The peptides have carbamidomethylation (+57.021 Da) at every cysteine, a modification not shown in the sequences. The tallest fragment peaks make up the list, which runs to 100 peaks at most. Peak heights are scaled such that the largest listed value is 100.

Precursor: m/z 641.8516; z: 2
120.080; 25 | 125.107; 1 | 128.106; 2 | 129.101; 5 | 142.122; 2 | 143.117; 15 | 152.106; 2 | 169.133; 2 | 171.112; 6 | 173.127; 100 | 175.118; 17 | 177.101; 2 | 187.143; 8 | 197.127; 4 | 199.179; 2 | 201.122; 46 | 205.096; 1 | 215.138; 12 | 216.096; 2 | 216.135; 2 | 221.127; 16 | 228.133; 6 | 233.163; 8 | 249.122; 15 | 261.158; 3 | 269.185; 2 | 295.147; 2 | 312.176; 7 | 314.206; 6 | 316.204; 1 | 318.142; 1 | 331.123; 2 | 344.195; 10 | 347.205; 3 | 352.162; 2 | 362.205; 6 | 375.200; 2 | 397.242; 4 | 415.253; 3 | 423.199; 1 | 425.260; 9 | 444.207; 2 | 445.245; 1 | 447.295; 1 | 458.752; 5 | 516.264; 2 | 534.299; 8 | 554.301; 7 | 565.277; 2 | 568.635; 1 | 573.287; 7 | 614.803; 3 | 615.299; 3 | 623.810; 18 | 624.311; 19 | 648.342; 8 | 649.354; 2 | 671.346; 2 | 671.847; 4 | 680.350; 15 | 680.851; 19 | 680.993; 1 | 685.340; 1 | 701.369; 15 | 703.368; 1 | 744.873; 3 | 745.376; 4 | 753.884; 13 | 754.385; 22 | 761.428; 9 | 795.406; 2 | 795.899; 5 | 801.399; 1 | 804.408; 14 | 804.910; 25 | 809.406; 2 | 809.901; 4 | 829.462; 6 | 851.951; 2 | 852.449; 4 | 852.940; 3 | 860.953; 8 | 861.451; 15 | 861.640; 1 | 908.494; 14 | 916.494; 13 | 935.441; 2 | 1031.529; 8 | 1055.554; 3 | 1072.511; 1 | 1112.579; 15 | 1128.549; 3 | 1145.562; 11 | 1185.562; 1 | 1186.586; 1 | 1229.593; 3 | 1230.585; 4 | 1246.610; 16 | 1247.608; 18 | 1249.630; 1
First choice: AVGFFLNPVYR
ID confidence: 0.99
Modifications: none
Formula: C63H91N15O14
Theoretical neutral mass: 1281.6870 Da
Precursor mass error: +1.3 ppm
Bonds covered: 7 of 10
Source protein: GTF3C1 extended winged-helix domain-containing protein (tftc-1, U4PBT1)
Residues: 889-899
Neutral mass: 1281.689 Da
Order taken from the database: A1-V2, P8-Y10
Peak annotations: 120.080 = Imm-F | 175.118 = y1 | 1112.579 = y9 | 143.117 = a2 | 908.494 = y7 | 761.428 = y6 | 648.342 = y5 | 534.299 = y4 | 171.112 = b2 | 228.133 = b3 | 1055.554 = y8 | 347.205 = a4 | 375.200 = b4

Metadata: Taxonomy: Caenorhabditis elegans. Recorded for this sample: material: embryos; treatment: heat stress (26 °C); extract: GFP-Trap immunoprecipitation. The digest was prepared with trypsin. Setup: Orbitrap Exploris 480, HCD.